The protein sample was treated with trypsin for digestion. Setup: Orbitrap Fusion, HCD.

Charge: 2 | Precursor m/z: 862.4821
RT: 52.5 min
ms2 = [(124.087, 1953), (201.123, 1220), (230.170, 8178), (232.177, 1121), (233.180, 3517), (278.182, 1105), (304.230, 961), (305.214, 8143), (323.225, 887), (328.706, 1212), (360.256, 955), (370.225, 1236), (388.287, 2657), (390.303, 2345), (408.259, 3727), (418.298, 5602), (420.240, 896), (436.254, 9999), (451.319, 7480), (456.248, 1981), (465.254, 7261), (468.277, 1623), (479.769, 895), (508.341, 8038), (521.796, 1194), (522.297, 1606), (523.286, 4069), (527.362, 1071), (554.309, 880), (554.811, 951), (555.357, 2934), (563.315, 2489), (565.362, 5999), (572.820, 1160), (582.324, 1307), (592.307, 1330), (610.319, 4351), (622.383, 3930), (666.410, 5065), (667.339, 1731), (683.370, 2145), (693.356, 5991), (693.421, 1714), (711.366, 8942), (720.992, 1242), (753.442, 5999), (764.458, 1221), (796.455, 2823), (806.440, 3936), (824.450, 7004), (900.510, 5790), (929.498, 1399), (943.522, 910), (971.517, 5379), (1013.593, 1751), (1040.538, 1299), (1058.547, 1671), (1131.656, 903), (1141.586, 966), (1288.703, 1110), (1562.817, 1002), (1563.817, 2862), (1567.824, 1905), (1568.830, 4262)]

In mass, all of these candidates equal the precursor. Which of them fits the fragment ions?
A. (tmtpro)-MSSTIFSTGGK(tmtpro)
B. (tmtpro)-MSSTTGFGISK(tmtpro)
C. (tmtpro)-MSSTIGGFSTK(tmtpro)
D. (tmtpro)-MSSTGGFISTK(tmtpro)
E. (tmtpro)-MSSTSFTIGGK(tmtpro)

(tmtpro)-MSSTIFSTGGK(tmtpro), choice A. Matched b and y ions per candidate: 15 for A, 7 for B, 9 for C, 7 for D and 9 for E.

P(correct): 0.99
What each peak is: 305.214 -> cleaved tag, 408.259 -> a1, 436.254 -> b1, 451.319 -> y1, 508.341 -> y2, 523.286 -> b2, 565.362 -> y3, 582.324 -> a3, 592.307 -> b3-H2O, 610.319 -> b3, 666.410 -> y4, 683.370 -> a4, 693.356 -> b4-H2O, 711.366 -> b4, 753.442 -> y5, 796.455 -> a5, 806.440 -> b5-H2O, 824.450 -> b5, 900.510 -> y6, 943.522 -> a6, 971.517 -> b6, 1013.593 -> y7, 1040.538 -> b7-H2O, 1058.547 -> b7, 1141.586 -> b8-H2O, 1288.703 -> y10
Probable co-eluting peptide: (tmtpro)-LHTTGDLTMDTDLTAANGK(tmtpro) (3+), giving 555.357 -> b2, 622.383 -> y3, 693.421 -> y4, 764.458 -> y5, 929.498 -> b6